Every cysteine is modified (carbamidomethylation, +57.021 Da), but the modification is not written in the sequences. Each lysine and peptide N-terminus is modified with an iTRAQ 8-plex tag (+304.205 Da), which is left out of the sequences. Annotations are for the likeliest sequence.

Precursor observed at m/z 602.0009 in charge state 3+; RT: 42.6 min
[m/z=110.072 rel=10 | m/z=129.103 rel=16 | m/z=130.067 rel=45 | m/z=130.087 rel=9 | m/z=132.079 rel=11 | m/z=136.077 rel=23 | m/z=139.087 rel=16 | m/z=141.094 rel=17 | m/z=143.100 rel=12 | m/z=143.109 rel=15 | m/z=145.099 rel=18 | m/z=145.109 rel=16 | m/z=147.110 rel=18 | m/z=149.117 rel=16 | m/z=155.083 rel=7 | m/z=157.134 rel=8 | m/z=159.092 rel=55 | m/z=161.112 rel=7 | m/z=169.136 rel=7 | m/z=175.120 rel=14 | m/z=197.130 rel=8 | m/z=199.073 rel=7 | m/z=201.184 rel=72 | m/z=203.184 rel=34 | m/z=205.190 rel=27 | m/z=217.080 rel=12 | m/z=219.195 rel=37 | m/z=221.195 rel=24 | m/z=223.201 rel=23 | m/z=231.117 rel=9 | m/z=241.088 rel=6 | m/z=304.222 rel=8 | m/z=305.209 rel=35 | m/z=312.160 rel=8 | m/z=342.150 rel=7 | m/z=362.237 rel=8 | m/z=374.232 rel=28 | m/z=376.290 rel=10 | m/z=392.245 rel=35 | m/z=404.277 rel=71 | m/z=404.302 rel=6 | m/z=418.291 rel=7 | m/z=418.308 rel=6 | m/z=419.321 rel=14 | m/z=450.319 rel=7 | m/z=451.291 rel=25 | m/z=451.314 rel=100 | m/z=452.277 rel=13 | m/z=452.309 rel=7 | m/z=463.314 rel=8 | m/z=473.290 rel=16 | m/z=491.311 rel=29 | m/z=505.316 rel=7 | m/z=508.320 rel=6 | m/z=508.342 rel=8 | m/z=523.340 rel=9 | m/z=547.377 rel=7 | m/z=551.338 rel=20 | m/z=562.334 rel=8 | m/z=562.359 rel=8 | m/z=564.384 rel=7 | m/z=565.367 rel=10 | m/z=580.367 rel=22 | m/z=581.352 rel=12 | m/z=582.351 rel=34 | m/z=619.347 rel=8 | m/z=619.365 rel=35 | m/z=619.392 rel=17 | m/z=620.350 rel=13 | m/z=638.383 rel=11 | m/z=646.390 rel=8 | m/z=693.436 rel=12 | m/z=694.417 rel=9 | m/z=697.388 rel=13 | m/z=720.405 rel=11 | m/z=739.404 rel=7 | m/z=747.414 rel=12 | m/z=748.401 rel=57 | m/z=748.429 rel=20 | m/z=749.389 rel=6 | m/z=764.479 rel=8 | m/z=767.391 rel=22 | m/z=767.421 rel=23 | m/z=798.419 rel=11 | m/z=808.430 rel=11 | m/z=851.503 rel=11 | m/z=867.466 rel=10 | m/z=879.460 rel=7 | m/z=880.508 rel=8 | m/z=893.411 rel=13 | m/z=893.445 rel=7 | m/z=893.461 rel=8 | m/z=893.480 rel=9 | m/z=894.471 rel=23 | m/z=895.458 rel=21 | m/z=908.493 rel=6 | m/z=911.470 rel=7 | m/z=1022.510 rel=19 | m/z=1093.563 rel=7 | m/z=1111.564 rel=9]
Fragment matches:
159.092  imm. W
305.209  whole tag
374.232  y4-NH3^2
376.290  a1
404.277  b1
451.314  y1
523.340  a2
551.338  b2
562.359  y2-H2O
580.367  y2
638.383  b3
693.436  y3
764.479  y4
767.421  b4
851.503  y5
1022.510  b6-H2O
1093.563  b7-H2O
1111.564  b7
Peptide: VFSEWSAIEK
ID confidence: 99%
Next best: none found
Formula: C70[13C]14H130N18[15N]2O23; Calculated mass: 1803.0028 Da; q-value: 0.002; Organism: Felis catus; Precursor neutral mass: 1802.981 Da; Order not fixed by the main ion series: none

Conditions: The biological source of the sample is Felis catus. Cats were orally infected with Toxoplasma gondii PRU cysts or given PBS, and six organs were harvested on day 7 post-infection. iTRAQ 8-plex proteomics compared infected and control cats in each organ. Sample details: time: 7 days post-infection. The sample was digested using trypsin. Instrument for these spectra: TripleTOF 5600.